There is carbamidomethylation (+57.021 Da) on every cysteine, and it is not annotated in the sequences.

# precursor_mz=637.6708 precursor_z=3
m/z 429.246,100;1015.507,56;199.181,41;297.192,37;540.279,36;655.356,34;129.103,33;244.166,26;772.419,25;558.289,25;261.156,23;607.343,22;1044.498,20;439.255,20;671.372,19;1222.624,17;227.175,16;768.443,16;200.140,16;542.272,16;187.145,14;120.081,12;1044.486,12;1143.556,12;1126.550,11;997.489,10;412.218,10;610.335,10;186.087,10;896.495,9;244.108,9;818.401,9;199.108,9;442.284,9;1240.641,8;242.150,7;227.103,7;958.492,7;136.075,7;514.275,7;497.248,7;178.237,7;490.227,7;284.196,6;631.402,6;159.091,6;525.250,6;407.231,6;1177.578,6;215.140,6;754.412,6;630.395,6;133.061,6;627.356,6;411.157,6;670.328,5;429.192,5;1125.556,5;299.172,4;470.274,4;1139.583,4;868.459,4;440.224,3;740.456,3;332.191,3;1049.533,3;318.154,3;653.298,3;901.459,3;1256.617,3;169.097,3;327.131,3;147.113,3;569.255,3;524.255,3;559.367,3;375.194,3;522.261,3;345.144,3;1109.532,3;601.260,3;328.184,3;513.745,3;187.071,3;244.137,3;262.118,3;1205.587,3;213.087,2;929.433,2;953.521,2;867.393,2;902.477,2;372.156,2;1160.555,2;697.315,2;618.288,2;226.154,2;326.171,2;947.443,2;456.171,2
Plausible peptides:
* LIGWGQIQGGETIEPAKN - almost certain
Chemical formula: C85H135N23O27 | Monoisotopic mass: 1909.9898 Da | Mass error: +0.4 ppm | Cleavages seen: 15 of 17 | Neutral mass: 1909.991 Da
Peak labels:
* 133.061 = y1
* 159.091 = immonium W
* 169.097 = internal-PA
* 186.087 = internal-GQ
* 187.071 = internal-GE
* 187.145 = internal-TI-CO
* 199.108 = internal-EP-CO
* 199.181 = a2
* 200.140 = internal-AK
* 215.140 = internal-TI
* 227.103 = internal-EP
* 227.175 = b2
* 242.150 = internal-QI
* 244.108 = internal-GW
* 261.156 = y2
* 284.196 = b3
* 297.192 = internal-PAK
* 299.172 = internal-GQI
* 332.191 = y3
* 412.218 = y4-NH3
* 429.246 = y4
* 442.284 = a4
* 470.274 = b4
* 540.279 = y5-H2O
* 558.289 = y5
* 655.356 = b6
* 671.372 = y6
* 754.412 = y7-H2O
* 768.443 = b7
* 772.419 = y7
* 896.495 = b8
* 901.459 = y8
* 953.521 = b9
* 958.492 = y9
* 997.489 = y10-H2O
* 1015.507 = y10
* 1125.556 = y11-H2O
* 1126.550 = y11-NH3
* 1139.583 = b11
* 1143.556 = y11
* 1222.624 = b12-H2O
* 1240.641 = b12

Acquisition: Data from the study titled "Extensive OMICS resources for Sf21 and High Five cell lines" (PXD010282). Organisms in this study: Spodoptera frugiperda and Trichoplusia ni. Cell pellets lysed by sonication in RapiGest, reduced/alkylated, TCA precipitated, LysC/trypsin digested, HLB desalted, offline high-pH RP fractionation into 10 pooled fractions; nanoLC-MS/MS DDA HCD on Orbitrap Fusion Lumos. Sample conditions: strain: High Five; material: cells; extract: tryptic peptides, high pH reversed-phase prefractionated; method: MaxQuant Andromeda peak list, HCD FTMS. Enzyme used for proteolysis: trypsin. The peak lists were processed by MaxQuant, which moves fragments of known charge to their 1+ m/z.